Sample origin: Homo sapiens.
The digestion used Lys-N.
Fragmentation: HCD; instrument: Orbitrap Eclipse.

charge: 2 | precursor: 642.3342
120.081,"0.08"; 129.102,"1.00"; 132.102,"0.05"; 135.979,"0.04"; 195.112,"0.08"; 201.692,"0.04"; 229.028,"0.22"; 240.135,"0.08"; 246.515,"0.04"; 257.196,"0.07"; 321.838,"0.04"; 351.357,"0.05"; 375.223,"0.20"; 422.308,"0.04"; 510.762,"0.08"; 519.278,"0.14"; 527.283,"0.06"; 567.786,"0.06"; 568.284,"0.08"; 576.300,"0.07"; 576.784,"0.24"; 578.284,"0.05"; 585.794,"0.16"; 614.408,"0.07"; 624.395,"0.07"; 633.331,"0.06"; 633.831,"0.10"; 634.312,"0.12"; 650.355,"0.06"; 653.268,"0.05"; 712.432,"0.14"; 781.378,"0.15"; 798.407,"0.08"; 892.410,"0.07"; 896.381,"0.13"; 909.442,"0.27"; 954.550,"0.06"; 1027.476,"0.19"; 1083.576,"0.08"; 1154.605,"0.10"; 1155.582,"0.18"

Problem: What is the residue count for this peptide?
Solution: It has 10 residues.

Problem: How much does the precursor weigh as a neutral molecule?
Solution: 1282.654 Da, from (m/z − 1.00728) × 2.

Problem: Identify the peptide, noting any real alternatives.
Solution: KKFDDFQKDL
Estimated confidence: 99%

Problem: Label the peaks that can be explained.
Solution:
120.081,immonium F
132.102,y1
257.196,b2
375.223,y3
510.762,b8-NH3(2+)
519.278,b8(2+)
567.786,b9-H2O(2+)
568.284,b9-NH3(2+)
576.784,b9(2+)
578.284,y9(2+)
633.331,precursor-H2O(2+)
633.831,precursor-NH3(2+)
634.312,b5
650.355,y5
781.378,b6
892.410,b7-NH3
909.442,b7
1027.476,y8
1155.582,y9

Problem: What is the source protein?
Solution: Spectrin alpha chain, non-erythrocytic 1 (SPTAN1, Q13813), residues 1131 to 1140.

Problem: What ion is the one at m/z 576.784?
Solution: m/z 576.784 is labelled b9(2+), which refers to the first 9 residues (KKFDDFQKD), charge 2+.